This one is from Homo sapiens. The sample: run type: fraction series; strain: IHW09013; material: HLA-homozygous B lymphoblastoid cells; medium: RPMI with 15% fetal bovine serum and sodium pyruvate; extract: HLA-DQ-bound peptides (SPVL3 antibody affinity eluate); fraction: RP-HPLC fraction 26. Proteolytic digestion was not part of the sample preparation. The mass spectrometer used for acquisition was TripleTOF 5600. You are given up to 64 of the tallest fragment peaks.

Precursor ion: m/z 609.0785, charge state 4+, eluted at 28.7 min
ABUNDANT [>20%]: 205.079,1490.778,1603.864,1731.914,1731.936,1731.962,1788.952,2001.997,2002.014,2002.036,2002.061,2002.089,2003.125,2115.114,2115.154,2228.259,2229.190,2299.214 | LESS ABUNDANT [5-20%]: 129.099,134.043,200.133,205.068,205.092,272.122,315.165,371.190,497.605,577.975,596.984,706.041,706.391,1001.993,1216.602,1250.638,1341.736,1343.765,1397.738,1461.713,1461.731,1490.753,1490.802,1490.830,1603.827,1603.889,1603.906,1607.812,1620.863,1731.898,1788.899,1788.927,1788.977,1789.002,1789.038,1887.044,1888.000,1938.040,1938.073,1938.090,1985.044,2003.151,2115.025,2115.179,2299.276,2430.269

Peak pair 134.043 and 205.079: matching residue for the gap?
For a gap of 71.036, the match is alanine (A), with residue mass 71.037.

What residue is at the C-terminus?
Aspartate, i.e. D.

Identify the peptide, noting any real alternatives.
{"AKDVKFGADARALM[Oxidation]LQGVDLLAD": "99%"}

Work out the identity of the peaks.
y1 = 134.043, b2 = 200.133, y2 = 205.079, GVD internal = 272.122, b3 = 315.165, b14+++ = 497.605, b16+++ = 577.975, b17+++ = 596.984, b20+++ = 706.041, b19++ = 1001.993, b13 = 1343.765, b14 = 1490.778, b15 = 1603.864, b16 = 1731.914, b17 = 1788.952, b18 = 1888.000, b19-H2O = 1985.044, y19-H2O = 2002.036, b21 = 2229.190

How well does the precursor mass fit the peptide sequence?
By calculation the m/z is 609.0756, which means an error of +4.7 ppm.